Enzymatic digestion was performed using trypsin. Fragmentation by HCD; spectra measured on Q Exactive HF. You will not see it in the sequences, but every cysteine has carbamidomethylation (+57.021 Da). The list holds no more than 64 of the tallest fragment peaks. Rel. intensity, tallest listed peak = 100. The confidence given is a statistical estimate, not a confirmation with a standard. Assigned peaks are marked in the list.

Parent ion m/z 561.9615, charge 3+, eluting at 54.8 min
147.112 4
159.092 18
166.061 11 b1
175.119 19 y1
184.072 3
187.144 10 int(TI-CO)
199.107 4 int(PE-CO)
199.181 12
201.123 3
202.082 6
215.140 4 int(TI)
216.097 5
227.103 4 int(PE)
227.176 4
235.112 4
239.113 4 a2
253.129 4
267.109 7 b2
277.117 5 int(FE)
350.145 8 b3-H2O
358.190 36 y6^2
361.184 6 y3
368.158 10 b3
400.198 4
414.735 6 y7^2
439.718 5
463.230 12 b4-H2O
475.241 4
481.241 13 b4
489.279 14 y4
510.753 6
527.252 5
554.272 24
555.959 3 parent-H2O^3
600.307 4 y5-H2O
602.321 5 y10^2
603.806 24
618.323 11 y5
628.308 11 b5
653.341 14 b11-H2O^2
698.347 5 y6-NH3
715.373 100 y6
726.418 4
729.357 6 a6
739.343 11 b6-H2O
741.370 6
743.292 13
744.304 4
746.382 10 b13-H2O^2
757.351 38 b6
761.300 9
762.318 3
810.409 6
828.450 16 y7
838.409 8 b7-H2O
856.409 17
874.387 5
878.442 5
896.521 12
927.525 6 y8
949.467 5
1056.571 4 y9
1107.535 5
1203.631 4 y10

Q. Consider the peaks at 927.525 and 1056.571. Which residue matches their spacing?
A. The spacing of 129.046 matches glutamate (E), whose residue mass is 129.043.

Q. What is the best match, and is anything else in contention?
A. [+27.9949]-HTTIFEVLPEKADR
Conf.: highly likely

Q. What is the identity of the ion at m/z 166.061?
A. Ion b1 is the peak at m/z 166.061: the first residue (H), charge 1+.

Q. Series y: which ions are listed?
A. y1, y3, y4, y5, y6, y7, y8, y9 and y10.

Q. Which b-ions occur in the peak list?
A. b1, b2, b3, b4, b5 and b6.

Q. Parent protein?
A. Serotransferrin (Tf, Q921I1), residues 226 to 239 (shared; other genes: 1).